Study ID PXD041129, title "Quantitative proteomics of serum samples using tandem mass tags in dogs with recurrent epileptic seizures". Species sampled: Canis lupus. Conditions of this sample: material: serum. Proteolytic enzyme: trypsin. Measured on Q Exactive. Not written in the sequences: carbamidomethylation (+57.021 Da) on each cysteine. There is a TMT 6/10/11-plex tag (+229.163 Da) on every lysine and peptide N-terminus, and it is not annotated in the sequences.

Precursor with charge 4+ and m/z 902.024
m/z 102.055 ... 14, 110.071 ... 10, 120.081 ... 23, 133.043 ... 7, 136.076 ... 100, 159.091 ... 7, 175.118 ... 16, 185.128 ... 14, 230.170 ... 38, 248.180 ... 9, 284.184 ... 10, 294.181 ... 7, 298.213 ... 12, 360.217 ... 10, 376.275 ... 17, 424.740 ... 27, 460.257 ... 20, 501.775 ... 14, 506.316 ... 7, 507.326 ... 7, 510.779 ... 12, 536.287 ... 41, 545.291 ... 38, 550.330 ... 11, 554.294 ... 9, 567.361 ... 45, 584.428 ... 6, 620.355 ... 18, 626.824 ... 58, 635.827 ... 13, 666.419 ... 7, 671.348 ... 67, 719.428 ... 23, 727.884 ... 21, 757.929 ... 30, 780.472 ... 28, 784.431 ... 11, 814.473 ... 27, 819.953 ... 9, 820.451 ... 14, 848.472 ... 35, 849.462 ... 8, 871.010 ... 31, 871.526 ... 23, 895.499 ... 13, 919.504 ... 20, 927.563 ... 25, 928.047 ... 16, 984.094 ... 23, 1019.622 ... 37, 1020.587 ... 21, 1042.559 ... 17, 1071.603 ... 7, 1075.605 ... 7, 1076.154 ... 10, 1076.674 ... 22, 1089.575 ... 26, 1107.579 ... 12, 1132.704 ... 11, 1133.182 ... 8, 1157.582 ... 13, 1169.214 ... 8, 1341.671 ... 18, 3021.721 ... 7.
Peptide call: LYNVEATSYALLALLLLKDFDNVPPVVR
Est. probability: 99%
Alternative assignments: none in contention
Modifications: only the fixed ones | Chemical formula: C164[13C]8H276N36[15N]2O45 | Calculated mass: 3604.0686 Da | Bond coverage: 21 of 27 | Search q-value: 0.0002 | Species: Canis lupus | Precursor neutral mass: 3604.067 Da | Residues the ladder does not order: L1-Y2, T7-S8, Y9-A10, P24-V27
Peak labels: 136.076 immonium Y; 567.361 y5; 230.170 tag ion; 1019.622 y16(2+); 848.472 b5; 871.010 y13(2+); 757.929 y11(2+); 780.472 y7; 814.473 y12(2+); 1089.575 b8-H2O; 927.563 y14(2+); 719.428 b4; 120.081 immonium F; 984.094 y15(2+); 919.504 b6; 620.355 b3; 1341.671 b10; 1042.559 y9; 175.118 y1; 102.055 immonium E; 185.128 int. AL; 1157.582 y10; 895.499 y8; 298.213 int. ALL; 1107.579 b8; 550.330 y5-NH3; 1132.704 y18(2+); 284.184 y5(2+); 1076.154 y17(2+); 666.419 y6; 3021.721 b23-NH3; 294.181 int. VPP; 506.316 b2; 584.428 int. LLK